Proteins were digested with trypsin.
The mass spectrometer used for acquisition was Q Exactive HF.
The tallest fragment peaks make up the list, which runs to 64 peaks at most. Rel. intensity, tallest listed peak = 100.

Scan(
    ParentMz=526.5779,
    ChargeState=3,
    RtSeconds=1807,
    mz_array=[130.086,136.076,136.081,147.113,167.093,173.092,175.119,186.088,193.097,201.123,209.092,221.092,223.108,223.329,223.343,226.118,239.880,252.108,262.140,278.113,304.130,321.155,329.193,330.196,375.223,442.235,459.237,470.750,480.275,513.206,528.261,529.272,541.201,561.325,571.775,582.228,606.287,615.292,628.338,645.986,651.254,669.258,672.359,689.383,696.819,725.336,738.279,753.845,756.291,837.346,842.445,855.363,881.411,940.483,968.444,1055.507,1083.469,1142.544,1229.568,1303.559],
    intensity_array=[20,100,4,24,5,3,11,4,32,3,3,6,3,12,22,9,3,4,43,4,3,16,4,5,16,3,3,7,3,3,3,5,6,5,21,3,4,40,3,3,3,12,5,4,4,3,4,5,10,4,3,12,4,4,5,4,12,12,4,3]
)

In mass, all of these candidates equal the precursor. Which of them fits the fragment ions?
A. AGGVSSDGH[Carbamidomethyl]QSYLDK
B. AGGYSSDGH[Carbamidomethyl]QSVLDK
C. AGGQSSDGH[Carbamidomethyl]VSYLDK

B.

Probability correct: 0.90
Ions assigned:
136.08,imm Y
262.14,y2
615.29,y11^2
193.10,internal GY-CO
147.11,y1
571.78,y10^2
130.09,y1-NH3
375.22,y3
1142.54,y10
470.75,y8^2
221.09,internal GY
753.85,y14^2
672.36,y6-NH3
561.33,y5
606.29,y11-H2O^2
186.09,b3
940.48,y8
1229.57,y11
689.38,y6
1055.51,y9
278.11,internal GGY
252.11,internal GH[Carbamidomethyl]
696.82,y12^2
528.26,y9^2
725.34,y13^2
442.24,y7^2